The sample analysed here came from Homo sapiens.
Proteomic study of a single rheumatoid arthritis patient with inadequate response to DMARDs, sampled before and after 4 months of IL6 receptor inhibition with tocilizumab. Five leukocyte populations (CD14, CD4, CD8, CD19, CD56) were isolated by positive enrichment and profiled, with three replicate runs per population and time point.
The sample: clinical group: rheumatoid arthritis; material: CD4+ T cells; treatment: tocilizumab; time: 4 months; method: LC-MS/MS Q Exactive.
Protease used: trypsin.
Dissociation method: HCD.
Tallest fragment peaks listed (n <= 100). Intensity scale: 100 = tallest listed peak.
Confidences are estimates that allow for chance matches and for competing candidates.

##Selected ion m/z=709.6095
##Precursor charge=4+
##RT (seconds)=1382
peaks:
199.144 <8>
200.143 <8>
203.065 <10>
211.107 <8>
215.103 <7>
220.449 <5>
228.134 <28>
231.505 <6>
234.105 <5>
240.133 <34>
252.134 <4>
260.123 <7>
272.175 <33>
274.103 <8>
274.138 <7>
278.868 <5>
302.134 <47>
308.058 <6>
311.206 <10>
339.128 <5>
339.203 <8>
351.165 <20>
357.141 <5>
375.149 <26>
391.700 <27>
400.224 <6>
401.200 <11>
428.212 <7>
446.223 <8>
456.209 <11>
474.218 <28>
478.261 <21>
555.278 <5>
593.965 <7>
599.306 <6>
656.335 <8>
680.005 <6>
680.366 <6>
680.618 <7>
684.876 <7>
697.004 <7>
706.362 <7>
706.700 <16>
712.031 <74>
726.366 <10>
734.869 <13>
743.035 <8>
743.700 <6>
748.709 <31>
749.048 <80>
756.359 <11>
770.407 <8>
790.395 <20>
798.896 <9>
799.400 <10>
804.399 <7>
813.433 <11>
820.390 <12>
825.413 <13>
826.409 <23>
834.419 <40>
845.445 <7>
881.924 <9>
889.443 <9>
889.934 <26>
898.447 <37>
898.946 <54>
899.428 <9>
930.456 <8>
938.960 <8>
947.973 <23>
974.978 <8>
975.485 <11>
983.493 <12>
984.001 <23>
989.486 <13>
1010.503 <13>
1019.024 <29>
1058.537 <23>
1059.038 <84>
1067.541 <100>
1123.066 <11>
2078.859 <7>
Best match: TASDVVQPAAVQAQGQVNDENRRPQR picked at isotope +1
Confidence: 0.85
PTMs: none
Elemental formula: C115H192N42O42
Calculated mass: 2833.4179 Da
Explained intensity: 67%
Bond coverage: 14 of 25
From protein: Protein LSM14 homolog B (LSM14B, Q9BX40)
Taxon: Homo sapiens
Precursor neutral mass: 2834.409 Da (M+1 peak)
Assignments: 1067.541 y19 2+, 1059.038 y19-NH3 2+, 712.031 y19 3+, 898.946 y15 2+ M+1, 302.134 int. SDV, 834.419 y14 2+, 898.447 y15 2+, 240.133 int. PAA, 1019.024 y18 2+, 228.134 int. VQ, 474.218 b5, 889.934 y15-NH3 2+, 375.149 b4, 984.001 y17 2+ M+1, 947.973 y16 2+, 1058.537 y19-H2O 2+, 478.261 y7 2+, 790.395 y13-NH3 2+, 734.869 y12 2+, 1010.503 y18-NH3 2+, 825.413 y14-H2O 2+, 983.493 y17 2+, 975.485 y17-NH3 2+ M+1, 1123.066 y20-NH3 2+, 401.200 int. SDVV, 456.209 b5-H2O, 799.400 y13 2+ M+1, 726.366 y12-NH3 2+, 203.065 int. SD, 798.896 y13 2+, 889.443 y15-H2O 2+, 974.978 y17-NH3 2+, 339.203 int. PAAV, 938.960 y16-H2O 2+, 199.144 int. VV, 446.223 a5, 274.103 int. ASD, 215.103 int. DV, 260.123 b3, 706.362 y11 2+, 599.306 y15 3+, 400.224 y3, 555.278 b6-H2O, 357.141 b4-H2O